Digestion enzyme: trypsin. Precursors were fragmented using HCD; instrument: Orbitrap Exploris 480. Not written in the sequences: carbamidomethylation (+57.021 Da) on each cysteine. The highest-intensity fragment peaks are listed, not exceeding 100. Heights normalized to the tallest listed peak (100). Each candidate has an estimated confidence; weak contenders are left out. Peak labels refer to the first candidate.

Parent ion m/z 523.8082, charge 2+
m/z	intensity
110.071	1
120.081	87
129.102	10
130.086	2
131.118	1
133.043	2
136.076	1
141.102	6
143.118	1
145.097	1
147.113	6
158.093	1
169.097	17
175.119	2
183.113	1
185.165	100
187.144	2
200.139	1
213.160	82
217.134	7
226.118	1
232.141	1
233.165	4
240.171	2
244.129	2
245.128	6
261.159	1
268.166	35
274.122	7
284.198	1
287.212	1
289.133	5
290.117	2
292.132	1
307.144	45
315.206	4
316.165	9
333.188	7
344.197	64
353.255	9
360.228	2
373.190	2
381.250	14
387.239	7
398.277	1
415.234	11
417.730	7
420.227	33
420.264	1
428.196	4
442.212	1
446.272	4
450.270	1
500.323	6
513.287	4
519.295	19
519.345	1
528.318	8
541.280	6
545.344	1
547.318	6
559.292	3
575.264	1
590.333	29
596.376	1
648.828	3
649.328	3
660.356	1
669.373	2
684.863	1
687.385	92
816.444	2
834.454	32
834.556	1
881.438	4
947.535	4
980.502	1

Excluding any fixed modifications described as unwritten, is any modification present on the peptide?
No modification to report.

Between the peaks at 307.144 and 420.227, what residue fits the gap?
The gap is 113.083, which matches leucine or isoleucine (L/I), residue mass 113.084.

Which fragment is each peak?
F immonium 120.08; y1-H2O 129.10; y1-NH3 130.09; C(cam) immonium 133.04; int(PA-CO) 141.10; y1 147.11; int(PA) 169.10; a2 185.17; b2 213.16; int(FP-CO) 217.13; int(LF-CO) 233.17; int(FP) 245.13; int(LF) 261.16; int(PAV) 268.17; int(IC) 274.12; int(AVI) 284.20; y2-H2O 289.13; y2-NH3 290.12; y2 307.14; int(FPA) 316.17; y6++ 344.20; b3 360.23; int(VIC) 373.19; int(PAVI) 381.25; int(FPAV) 415.23; y7++ 417.73; y3 420.23; a5 500.32; y4 519.30; b5 528.32; int(PAVIC) 541.28; y5 590.33; y6 687.39; y7 834.45; y8 947.54

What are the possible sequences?
VLFPAVICK 99%

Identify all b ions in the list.
b2, b3 and b5.